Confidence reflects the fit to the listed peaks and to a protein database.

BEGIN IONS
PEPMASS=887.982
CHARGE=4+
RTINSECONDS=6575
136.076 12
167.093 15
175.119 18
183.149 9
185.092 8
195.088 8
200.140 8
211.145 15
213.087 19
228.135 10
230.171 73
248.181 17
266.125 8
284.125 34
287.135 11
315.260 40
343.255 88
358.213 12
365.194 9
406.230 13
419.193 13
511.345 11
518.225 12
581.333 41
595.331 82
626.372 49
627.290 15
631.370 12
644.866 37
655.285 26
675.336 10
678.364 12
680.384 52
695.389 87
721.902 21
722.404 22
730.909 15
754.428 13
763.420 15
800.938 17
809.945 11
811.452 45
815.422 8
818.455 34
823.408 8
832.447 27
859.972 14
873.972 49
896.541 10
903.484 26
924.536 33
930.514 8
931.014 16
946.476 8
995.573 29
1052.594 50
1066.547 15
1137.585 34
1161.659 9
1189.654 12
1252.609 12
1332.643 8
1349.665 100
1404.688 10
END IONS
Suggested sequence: [TMT6plex]-IPADQGIAGHVATTGQILNIPDAYAHPLFYR (confidence 0.99)
PTMs: a TMT 6/10/11-plex tag on the N-terminus; Molecular formula: C160[13C]4H251N42[15N]O45; Calculated mass: 3547.8779 Da; Bonds covered: 23 of 30
Fragment assignments:
- 136.076: immonium Y
- 167.093: internal GH-CO
- 175.119: y1
- 183.149: internal IP-CO
- 185.092: internal PD-CO
- 195.088: internal GH
- 200.140: internal LN-CO
- 211.145: internal IP
- 213.087: internal PD
- 228.135: internal LN
- 230.171: cleaved tag
- 266.125: internal AGH
- 284.125: internal PAD
- 287.135: internal TGQ
- 315.260: a1
- 343.255: b1
- 358.213: internal PLF
- 365.194: internal AGHV
- 511.345: b3
- 518.225: internal PDAYA
- 595.331: b10++
- 626.372: b4
- 644.866: b11++
- 655.285: internal PDAYAH
- 675.336: y11++
- 678.364: y5-NH3
- 680.384: b12++
- 695.389: y5
- 721.902: b13-H2O++
- 722.404: b13-H2O++ iso1
- 730.909: b13++
- 754.428: b5
- 800.938: b15-H2O++
- 809.945: b15++
- 811.452: b6
- 815.422: y6-NH3
- 832.447: y6
- 873.972: b16++
- 896.541: a7
- 903.484: y7
- 924.536: b7
- 930.514: b17++
- 931.014: b17++ iso1
- 995.573: b8
- 1052.594: b9
- 1066.547: y8
- 1137.585: y9
- 1161.659: a10
- 1189.654: b10
- 1252.609: y10
- 1332.643: y11-NH3
- 1349.665: y11

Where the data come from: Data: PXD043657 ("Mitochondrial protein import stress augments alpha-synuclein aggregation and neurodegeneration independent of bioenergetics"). Sample source (organism): Mus musculus. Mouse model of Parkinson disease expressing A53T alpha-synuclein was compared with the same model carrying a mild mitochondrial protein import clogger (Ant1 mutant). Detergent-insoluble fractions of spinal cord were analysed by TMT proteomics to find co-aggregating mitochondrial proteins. Sample details: material: spinal cord, Triton X-100 insoluble fraction; extract: 0.5% Triton X-100 insoluble fraction. The digesting enzyme was trypsin. What were the spectra measured on? Orbitrap Fusion Lumos.